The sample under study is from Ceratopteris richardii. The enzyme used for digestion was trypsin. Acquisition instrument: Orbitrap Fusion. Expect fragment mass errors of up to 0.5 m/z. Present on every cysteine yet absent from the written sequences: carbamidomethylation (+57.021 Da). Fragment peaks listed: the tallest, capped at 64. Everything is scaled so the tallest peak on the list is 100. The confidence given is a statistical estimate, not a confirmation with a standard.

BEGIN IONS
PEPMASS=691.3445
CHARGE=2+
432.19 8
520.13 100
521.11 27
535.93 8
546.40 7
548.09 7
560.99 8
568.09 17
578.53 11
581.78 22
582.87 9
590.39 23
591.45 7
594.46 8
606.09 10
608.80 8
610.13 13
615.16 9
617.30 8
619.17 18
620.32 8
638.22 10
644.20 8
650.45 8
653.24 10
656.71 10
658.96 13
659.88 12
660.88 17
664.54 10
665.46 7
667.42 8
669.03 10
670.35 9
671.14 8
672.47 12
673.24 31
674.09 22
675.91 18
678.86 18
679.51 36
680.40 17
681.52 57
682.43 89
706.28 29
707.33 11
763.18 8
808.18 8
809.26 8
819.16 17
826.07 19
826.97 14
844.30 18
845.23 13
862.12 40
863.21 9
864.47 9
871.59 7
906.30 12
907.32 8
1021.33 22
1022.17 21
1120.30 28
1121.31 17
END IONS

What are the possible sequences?
1) NM(+15.99)VDSLSVPTFR: 0.99

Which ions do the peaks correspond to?
520.13 is y4, 619.17 is y5, 706.28 is y6, 819.16 is y7, 906.30 is y8, 1021.33 is y9, 1120.30 is y10, 675.91 is b6, 763.18 is b7, 862.12 is b8, 658.96 is b6-NH3, 682.43 is p-H2O²⁺, 521.11 is y4 iso1, 620.32 is y5 iso1, 707.33 is y6 iso1, 863.21 is b8 iso1, 907.32 is y8 iso1, 1121.31 is y10 iso1

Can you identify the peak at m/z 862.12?
m/z 862.12 is labelled b8, which refers to the first 8 residues (NMVDSLSV), charge 1+.

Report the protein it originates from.
Dihydrolipoamide acetyltransferase component of pyruvate dehydrogenase complex (KP509_12G023000, A0A8T2TJC7), residues 311 to 322.

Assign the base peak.
Identity of m/z 520.13: y4 - the last 4 residues (PTFR), charge 1+.